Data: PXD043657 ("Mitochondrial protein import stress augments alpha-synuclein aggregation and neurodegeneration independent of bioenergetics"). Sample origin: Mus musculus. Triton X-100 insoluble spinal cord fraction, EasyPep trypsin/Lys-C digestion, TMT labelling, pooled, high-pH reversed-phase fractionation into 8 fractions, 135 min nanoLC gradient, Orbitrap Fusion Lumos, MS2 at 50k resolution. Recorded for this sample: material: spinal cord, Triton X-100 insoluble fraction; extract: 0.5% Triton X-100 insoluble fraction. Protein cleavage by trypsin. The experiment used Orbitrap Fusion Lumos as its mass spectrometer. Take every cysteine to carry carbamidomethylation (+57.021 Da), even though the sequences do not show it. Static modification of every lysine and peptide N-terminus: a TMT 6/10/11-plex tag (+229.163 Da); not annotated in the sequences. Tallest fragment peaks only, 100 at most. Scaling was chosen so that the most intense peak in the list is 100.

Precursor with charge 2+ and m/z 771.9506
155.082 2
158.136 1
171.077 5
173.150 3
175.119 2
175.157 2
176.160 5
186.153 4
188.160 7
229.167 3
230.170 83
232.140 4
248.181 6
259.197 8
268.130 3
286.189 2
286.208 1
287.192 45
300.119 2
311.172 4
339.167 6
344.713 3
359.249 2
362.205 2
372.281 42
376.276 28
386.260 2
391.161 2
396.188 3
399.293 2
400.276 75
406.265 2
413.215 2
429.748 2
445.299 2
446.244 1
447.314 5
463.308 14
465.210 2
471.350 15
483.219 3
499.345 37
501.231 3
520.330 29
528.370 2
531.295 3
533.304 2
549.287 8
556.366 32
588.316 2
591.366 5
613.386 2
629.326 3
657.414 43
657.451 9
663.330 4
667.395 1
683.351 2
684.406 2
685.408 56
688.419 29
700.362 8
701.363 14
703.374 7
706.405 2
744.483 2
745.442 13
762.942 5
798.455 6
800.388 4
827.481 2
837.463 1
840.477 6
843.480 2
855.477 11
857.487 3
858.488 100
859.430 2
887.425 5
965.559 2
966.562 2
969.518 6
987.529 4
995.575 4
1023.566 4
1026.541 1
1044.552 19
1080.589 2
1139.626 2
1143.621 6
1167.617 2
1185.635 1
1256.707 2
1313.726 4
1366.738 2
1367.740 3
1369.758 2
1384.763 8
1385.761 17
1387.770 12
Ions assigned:
- 155.082: internal GP
- 171.077: internal P(+15.99)G
- 230.170: whole tag
- 259.197: a1
- 268.130: internal P(+15.99)GP
- 287.192: b1
- 300.119: internal GEP(+15.99)
- 339.167: internal P(+15.99)GPA
- 359.249: y1-NH3
- 372.281: a2
- 376.276: y1
- 396.188: internal P(+15.99)GPAG
- 400.276: b2
- 429.748: y7 2+
- 445.299: y2-H2O
- 463.308: y2
- 471.350: a3
- 483.219: internal P(+15.99)GPAGS
- 499.345: b3
- 520.330: y3
- 528.370: a4
- 556.366: b4
- 591.366: y4
- 657.414: a5
- 667.395: b5-H2O
- 685.408: b5
- 688.419: y5
- 745.442: y6
- 762.942: precursor-H2O 2+
- 798.455: b6
- 827.481: a7
- 837.463: b7-H2O
- 840.477: y7-H2O
- 855.477: b7
- 858.488: y7
- 969.518: y8-H2O
- 987.529: y8
- 995.575: a9
- 1023.566: b9
- 1026.541: y9-H2O
- 1044.552: y9
- 1080.589: b10
- 1139.626: a11
- 1143.621: y10
- 1167.617: b11
- 1256.707: y11
Rank 1: GLVGEP(+15.99)GPAGSK (highly likely, 90%)
PTMs: oxidation on P6 | Elemental formula: C62[13C]8H117N15[15N]2O21 | Theoretical neutral mass: 1541.8819 Da | Precursor error: +3.1 ppm | Explained intensity: 79% | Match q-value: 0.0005 | Protein match: Collagen alpha-2(I) chain (Col1a2, Q01149) | Protein positions: 349-360 | Organism: Mus musculus